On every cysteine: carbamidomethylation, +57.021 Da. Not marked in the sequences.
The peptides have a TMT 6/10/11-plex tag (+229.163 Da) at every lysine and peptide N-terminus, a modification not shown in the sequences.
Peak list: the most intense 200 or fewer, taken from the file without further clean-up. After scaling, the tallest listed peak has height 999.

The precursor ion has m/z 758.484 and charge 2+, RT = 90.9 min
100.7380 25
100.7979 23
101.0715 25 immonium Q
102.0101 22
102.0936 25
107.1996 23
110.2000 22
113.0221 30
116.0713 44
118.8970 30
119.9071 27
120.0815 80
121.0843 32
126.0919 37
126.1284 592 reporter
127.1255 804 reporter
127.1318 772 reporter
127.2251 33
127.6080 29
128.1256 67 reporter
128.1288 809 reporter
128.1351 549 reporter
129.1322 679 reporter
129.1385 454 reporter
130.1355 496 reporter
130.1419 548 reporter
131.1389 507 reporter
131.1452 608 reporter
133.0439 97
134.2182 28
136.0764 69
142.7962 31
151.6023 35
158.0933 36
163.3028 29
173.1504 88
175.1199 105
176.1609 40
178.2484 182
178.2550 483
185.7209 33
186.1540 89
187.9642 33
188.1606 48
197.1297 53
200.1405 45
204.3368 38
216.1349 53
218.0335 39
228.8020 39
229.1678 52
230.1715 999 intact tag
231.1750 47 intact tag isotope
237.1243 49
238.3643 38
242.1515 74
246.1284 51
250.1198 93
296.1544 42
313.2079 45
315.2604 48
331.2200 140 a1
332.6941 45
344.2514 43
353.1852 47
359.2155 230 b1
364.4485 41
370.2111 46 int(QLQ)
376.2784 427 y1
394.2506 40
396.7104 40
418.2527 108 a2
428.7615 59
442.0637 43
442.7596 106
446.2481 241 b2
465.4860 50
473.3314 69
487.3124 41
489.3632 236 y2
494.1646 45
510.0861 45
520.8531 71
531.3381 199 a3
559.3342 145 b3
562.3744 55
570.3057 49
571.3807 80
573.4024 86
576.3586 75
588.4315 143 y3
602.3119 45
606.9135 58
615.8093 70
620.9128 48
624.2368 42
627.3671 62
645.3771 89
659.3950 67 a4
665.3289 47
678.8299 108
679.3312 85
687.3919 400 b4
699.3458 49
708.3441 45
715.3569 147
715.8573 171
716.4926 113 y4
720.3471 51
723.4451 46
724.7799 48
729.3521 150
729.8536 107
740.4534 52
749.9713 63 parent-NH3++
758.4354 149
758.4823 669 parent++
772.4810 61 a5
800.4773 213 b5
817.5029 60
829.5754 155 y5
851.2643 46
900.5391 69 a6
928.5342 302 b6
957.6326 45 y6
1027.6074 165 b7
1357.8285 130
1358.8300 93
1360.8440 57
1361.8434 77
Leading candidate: ESLQLQVIK
Conf.: very strong
Chemical formula: C63[13C]8H124N14[15N]2O19
Calculated mass: 1514.9438 Da
Matched intensity: 67%
Backbone bonds with an ion: 8 of 8
Protein: DNA 3'-5' helicase (Dhaf_0673, B8FVV2)
Observed mass: 1514.953 Da
Residues the ladder does not order: none

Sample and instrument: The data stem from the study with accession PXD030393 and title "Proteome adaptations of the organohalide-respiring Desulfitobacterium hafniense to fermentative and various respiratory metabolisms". The sample material stems from Desulfitobacterium hafniense DCB-2. Recorded for this sample: strain: DCB-2; material: cells; extract: OFF-Gel peptide fraction; fraction: 07. The digest was prepared with trypsin. The fragmentation method was HCD, and the measurements were made on Orbitrap Fusion Lumos.